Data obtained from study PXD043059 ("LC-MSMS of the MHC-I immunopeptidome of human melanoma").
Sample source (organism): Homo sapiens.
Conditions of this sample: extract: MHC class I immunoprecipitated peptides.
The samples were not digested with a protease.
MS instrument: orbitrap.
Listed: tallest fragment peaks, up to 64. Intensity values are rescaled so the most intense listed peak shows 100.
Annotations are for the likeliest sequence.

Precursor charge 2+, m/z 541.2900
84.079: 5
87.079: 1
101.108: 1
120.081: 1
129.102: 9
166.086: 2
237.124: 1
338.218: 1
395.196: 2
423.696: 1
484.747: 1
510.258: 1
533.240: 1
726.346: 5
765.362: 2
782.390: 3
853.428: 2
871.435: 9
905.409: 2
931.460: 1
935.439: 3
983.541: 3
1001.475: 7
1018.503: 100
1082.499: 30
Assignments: 395.196 y3 | 726.346 y6 | 338.218 b3-H2O | 101.108 a1
Proposed peptides:
1. KLNPYAKTM[Oxidation] 90%
Chemical formula: C48H80N12O14S
Calculated monoisotopic mass: 1080.5638 Da
Error: +1.6 ppm
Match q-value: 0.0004
Measured neutral mass: 1080.565 Da
Order not shown by the fragments: K1-N3, P4-A6, K7-M9